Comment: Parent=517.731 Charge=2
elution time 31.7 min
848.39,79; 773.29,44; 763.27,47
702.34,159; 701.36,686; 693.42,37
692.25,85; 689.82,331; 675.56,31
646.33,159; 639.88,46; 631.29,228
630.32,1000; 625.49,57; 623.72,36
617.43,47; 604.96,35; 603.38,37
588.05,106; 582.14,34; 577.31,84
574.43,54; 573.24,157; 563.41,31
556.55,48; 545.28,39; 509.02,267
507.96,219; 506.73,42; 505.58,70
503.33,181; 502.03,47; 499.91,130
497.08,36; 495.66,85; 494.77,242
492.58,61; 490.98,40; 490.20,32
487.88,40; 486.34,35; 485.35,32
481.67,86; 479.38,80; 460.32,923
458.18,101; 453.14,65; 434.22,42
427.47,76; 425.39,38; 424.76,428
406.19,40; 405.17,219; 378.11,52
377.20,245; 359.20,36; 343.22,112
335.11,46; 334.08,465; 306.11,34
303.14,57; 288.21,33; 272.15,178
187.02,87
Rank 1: (cam)-EAFQDDPR
Estimated probability: 40%
Other contenders: (cam)-EFAQDDPR, probability 25%; E(cam)AFQDDPR, probability 10%
Labelled peaks for the leading candidate:
848.39,79 <y7>; 773.29,44 <none>; 763.27,47 <b6>
702.34,159 <none>; 701.36,686 <none>; 693.42,37 <none>
692.25,85 <none>; 689.82,331 <none>; 675.56,31 <none>
646.33,159 <none>; 639.88,46 <none>; 631.29,228 <none>
630.32,1000 <y5>; 625.49,57 <none>; 623.72,36 <none>
617.43,47 <none>; 604.96,35 <none>; 603.38,37 <none>
588.05,106 <none>; 582.14,34 <none>; 577.31,84 <none>
574.43,54 <none>; 573.24,157 <none>; 563.41,31 <none>
556.55,48 <none>; 545.28,39 <none>; 509.02,267 <parent-H2O++>
507.96,219 <none>; 506.73,42 <none>; 505.58,70 <none>
503.33,181 <none>; 502.03,47 <none>; 499.91,130 <none>
497.08,36 <none>; 495.66,85 <none>; 494.77,242 <none>
492.58,61 <none>; 490.98,40 <none>; 490.20,32 <none>
487.88,40 <none>; 486.34,35 <none>; 485.35,32 <none>
481.67,86 <none>; 479.38,80 <none>; 460.32,923 <none>
458.18,101 <none>; 453.14,65 <none>; 434.22,42 <none>
427.47,76 <none>; 425.39,38 <none>; 424.76,428 <y7++>
406.19,40 <b3 isotope>; 405.17,219 <b3>; 378.11,52 <none>
377.20,245 <a3>; 359.20,36 <none>; 343.22,112 <none>
335.11,46 <none>; 334.08,465 <none>; 306.11,34 <none>
303.14,57 <none>; 288.21,33 <none>; 272.15,178 <y2>
187.02,87 <b1>

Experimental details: Sampled organism(s): Mus musculus. Sample details: strain: C57BL/6J; material: soleus muscle; treatment: hypergravity. Proteolysis: trypsin. The measurements were made on LTQ Orbitrap Elite. Fragment masses are of low resolution, good to about 0.5 m/z.